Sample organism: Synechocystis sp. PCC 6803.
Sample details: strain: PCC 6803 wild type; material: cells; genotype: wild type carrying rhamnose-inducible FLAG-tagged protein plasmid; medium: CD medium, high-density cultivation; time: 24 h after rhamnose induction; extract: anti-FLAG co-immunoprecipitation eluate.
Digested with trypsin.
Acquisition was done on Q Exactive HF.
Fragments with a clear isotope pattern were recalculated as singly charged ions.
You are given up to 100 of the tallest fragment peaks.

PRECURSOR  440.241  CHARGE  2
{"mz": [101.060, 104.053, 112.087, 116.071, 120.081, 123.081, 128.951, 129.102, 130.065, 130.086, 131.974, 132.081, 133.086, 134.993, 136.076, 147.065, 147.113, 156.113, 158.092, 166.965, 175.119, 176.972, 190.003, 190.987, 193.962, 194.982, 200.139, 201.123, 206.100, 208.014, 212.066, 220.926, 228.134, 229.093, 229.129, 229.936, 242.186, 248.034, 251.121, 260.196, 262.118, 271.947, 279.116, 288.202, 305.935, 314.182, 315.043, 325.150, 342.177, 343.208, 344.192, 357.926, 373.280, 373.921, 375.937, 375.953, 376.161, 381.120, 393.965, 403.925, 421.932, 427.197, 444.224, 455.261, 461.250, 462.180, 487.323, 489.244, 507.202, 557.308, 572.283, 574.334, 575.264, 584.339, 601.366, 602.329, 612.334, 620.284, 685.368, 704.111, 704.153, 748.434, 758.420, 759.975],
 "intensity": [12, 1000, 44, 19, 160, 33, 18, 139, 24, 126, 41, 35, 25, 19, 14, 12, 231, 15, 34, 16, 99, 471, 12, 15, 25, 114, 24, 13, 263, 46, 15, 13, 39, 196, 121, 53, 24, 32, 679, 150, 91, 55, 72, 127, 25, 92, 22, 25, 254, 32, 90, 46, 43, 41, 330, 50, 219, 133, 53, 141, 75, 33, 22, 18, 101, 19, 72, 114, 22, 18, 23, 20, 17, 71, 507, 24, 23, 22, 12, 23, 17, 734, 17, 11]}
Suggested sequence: MFNNILK (confidence 99%)
Mods: none | Calculated mass: 878.4684 Da | Cleavages seen: 6 of 6 | Protein: NAD(P)H-quinone oxidoreductase subunit I (ndhI, P26525) | Taxon: Synechocystis sp. | Measured neutral mass: 878.467 Da
Annotated peaks: y1 (147.113), y2 (260.196), y3 (373.280), y4 (487.323), y5 (601.366), y6 (748.434), b2 (279.116), b4 (507.202), b5 (620.284), y1-H2O (129.102), y1-NH3 (130.086), y2-H2O (242.186), y5-NH3 (584.339), a2 (251.121), NI-CO internal (200.139), NI internal (228.134), NN internal (229.093), FN internal (262.118), NNI internal (342.177), FNN internal (376.161), NNIL internal (455.261), FNNI internal (489.244), imm. M (104.053), imm. F (120.081)